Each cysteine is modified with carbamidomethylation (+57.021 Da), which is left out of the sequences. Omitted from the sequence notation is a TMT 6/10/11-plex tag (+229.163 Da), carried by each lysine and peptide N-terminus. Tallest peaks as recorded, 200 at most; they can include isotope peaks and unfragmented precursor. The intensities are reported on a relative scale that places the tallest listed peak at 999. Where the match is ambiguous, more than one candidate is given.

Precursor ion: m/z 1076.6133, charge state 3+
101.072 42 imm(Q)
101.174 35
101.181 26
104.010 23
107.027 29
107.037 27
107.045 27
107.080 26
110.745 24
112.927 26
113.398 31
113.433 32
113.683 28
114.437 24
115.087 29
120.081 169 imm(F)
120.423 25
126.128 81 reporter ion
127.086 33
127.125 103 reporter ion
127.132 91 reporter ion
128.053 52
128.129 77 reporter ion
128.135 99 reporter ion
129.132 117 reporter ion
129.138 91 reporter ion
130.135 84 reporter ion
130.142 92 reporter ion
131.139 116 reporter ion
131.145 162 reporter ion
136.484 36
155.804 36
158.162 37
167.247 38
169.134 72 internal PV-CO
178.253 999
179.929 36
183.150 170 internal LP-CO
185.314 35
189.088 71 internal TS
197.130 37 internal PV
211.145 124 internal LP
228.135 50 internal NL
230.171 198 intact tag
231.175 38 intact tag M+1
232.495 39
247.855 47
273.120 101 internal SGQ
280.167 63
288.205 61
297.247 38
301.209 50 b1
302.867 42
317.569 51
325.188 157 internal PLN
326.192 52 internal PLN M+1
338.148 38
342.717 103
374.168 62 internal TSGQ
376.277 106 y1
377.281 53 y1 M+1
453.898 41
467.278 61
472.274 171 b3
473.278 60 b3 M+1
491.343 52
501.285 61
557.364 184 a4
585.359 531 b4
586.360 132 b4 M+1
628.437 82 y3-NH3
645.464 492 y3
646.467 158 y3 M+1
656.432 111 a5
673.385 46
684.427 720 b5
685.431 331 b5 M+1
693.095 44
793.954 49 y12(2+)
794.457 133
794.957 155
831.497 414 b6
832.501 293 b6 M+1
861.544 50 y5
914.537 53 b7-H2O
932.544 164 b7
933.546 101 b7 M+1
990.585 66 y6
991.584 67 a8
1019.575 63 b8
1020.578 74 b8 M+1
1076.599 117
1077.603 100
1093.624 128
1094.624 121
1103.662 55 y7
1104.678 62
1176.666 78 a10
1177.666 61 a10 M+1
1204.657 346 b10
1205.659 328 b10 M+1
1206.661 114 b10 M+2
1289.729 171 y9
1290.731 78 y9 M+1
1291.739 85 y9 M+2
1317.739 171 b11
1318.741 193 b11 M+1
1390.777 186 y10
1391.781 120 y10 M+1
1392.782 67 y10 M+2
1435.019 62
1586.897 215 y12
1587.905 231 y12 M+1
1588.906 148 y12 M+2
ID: AGNLVFTSGQLPLNPVTGELETDIRK - 99%
Chemical formula: C138[13C]8H241N35[15N]2O44; Theoretical neutral mass: 3226.7967 Da; Precursor error: +6.6 ppm; Intensity explained: 74%; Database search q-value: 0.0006; Source protein: Endoribonuclease L-PSP (Dhaf_1323, B8G261); Position in protein: 24-49; Organism: Desulfitobacterium hafniense; Residues the ladder does not order: G2-N3, G9-Q10, P12-N14, P15-V16, G18-E19, T22-D23, I24-R25

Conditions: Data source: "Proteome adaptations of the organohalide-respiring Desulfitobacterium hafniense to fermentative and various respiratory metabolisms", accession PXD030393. Taxon: Desulfitobacterium hafniense DCB-2. The sample: strain: DCB-2; material: cells; extract: OFF-Gel peptide fraction; fraction: 03. The proteins were cleaved with trypsin. Acquisition: HCD on Orbitrap Fusion Lumos.